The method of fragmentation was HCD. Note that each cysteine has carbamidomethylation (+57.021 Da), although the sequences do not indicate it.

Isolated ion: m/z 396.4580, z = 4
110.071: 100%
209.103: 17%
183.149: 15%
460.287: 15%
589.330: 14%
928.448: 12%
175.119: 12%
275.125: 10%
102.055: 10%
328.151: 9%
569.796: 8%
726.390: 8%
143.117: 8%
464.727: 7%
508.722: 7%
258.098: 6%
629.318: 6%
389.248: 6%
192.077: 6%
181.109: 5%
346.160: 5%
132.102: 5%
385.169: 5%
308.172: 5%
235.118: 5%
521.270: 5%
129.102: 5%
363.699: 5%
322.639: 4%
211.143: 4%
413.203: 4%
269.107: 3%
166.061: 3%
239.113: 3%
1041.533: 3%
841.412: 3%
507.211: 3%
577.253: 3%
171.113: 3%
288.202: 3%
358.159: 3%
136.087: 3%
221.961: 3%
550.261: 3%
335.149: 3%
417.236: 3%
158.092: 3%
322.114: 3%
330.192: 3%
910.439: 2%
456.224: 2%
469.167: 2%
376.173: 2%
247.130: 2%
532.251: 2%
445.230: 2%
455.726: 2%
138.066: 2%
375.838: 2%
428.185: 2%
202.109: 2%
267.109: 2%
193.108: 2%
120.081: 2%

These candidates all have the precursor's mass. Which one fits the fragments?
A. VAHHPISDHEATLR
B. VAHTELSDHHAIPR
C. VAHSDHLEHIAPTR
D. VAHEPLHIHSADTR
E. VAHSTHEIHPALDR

Answer: A
Tally of matched b and y ions: 16 for A, 3 for B, 3 for C, 3 for D and 3 for E.

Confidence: almost certain
Marked peaks: 175.119: y1; 288.202: y2; 389.248: y3; 460.287: y4; 589.330: y5; 726.390: y6; 363.699: y6²⁺; 841.412: y7; 928.448: y8; 464.727: y8²⁺; 1041.533: y9; 521.270: y9²⁺; 569.796: y10²⁺; 171.113: b2; 308.172: b3; 445.230: b4; 158.092: y1-NH3; 910.439: y8-H2O; 455.726: y8-H2O²⁺; 629.318: y11-H2O²⁺; 143.117: a2; 417.236: a4; 181.109: internal-AH-CO; 183.149: internal-PI-CO; 209.103: internal-AH; 211.143: internal-PI; 235.118: internal-HP; 239.113: internal-HE-CO; 247.130: internal-HH-CO; 267.109: internal-HE; 275.125: internal-HH; 346.160: internal-AHH; 413.203: internal-PISD; 469.167: internal-SDHE; 550.261: internal-PISDH; 102.055: Imm-E; 110.071: Imm-H; 456.224: y8-H2O²⁺ isotope